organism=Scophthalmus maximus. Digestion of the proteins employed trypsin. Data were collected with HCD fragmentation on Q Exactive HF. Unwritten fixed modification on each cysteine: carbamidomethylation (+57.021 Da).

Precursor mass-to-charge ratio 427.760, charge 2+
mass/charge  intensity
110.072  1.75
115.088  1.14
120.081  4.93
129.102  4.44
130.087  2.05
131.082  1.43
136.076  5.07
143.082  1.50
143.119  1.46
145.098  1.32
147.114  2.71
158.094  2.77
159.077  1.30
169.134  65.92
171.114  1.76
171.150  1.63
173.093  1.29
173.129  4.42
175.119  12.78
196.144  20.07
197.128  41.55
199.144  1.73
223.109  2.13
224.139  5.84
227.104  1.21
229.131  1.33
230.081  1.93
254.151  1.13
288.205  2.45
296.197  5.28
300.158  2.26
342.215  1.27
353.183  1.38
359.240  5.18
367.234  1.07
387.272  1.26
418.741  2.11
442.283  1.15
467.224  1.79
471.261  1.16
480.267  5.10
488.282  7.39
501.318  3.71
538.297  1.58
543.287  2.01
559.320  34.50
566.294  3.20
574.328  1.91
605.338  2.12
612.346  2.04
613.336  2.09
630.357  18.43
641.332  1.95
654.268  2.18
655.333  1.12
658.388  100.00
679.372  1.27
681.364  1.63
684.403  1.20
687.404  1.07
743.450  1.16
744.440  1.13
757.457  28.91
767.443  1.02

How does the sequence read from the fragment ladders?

From precursor m/z 427.760 and charge 2+, the neutral mass comes to 853.505 Da.

Take water plus a proton (19.018) as the start and read the y series from the C-terminus:
y1 175.119: +156.101 = R
y3 359.240: +184.121 = perhaps A + L/I (order unknown)
y4 488.282: +129.042 = E
y5 559.320: +71.038 = A
y6 658.388: +99.068 = V
y7 757.457: +99.069 = V
Between the last y ion and the whole peptide (MH+): 97.06 = P

b series read N-terminus first; origin at a proton (1.007):
b2 197.128: +196.121 = perhaps P + V (order unknown)
b3 296.197: +99.069 = V
b4 367.234: +71.037 = A

Putting the steps together: PVVAE[184.121]R. This is not a full sequence.

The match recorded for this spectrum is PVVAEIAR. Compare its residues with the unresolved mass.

Gap 184.121 -> IA (184.121)
Calculated mass 853.502 Da; observed 853.505 Da.

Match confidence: 99%
Ions assigned:
y1: 175.119
y3: 359.240
y4: 488.282
y5: 559.320
y6: 658.388
y7: 757.457
b2: 197.128
b3: 296.197
b4: 367.234
y1-NH3: 158.094
y2-NH3: 229.131
y3-NH3: 342.215
y4-NH3: 471.261
a2: 169.134
int. VA-CO: 143.119
int. VA: 171.114
int. VV-CO: 171.150
int. VV: 199.144
int. VAE: 300.158